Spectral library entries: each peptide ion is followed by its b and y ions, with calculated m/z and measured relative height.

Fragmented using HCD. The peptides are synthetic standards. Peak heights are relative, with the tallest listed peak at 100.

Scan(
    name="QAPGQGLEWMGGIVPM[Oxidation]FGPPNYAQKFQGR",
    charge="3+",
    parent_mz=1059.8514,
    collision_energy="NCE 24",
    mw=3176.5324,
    mz=[175.119, 200.103, 232.140, 354.177, 360.199, 482.236, 507.267, 635.362, 652.341, 653.339, 681.849, 755.383, 781.384, 834.458, 877.428, 926.962, 967.463, 983.504, 1012.015, 1040.525, 1098.504, 1106.046, 1199.085, 1208.617, 1212.547, 1263.606, 1305.670, 1320.149, 1325.631, 1348.659, 1362.691, 1424.699, 1441.199, 1489.726, 1753.848],
    intensity=[2, 12, 5, 2, 5, 2, 5, 2, 5, 26, 12, 7, 2, 2, 100, 16, 5, 5, 7, 28, 2, 16, 21, 5, 2, 16, 9, 2, 5, 19, 5, 9, 2, 21, 9],
    annotation=["y1+", "b2+", "y2+", "b4+", "y3+", "b5+", "y4+", "y5+", "b7+", "y11++", "y12++", "y13++", "b8+", "y7+", "y15++", "y16++", "b9+", "y17++", "y18++", "y19++", "b10+", "y20++", "y21++", "y10+", "b12+", "y22++", "y11+", "y23++", "b13+", "y24++", "y12+", "b14+", "y26++", "y27++", "y15+"]
)

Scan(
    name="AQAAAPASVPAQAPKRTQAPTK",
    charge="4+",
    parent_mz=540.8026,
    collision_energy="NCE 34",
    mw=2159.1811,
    mz=[147.113, 200.103, 271.140, 342.177, 345.213, 413.214, 465.269, 510.267, 513.806, 549.325, 583.332, 613.354, 638.350, 648.873, 654.369, 697.399, 746.933, 790.449, 825.968, 874.494, 1026.605, 1097.643],
    intensity=[23, 27, 15, 8, 11, 10, 16, 4, 5, 7, 20, 7, 3, 10, 3, 100, 8, 17, 15, 9, 8, 4],
    annotation=["y1+", "b2+", "b3+", "b4+", "y3+", "b5+", "y13+++", "b6+", "y9++", "y10++", "y17+++", "y11++", "b20+++", "y12++", "y20+++", "y13++", "y14++", "y15++", "y16++", "y17++", "y9+", "y10+"]
)

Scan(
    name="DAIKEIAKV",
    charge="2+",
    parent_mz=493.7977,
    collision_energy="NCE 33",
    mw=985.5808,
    mz=[118.086, 187.071, 246.181, 300.155, 317.218, 344.224, 400.766, 428.250, 430.302, 435.258, 436.284, 557.293, 559.345, 670.377, 687.440, 741.414, 800.524, 869.509],
    intensity=[23, 55, 66, 28, 28, 17, 26, 15, 17, 5, 22, 76, 40, 61, 100, 74, 27, 8],
    annotation=["y1+", "b2+", "y2+", "b3+", "y3+", "y6++", "y7++", "b4+", "y4+", "b8++", "y8++", "b5+", "y5+", "b6+", "y6+", "b7+", "y7+", "b8+"]
)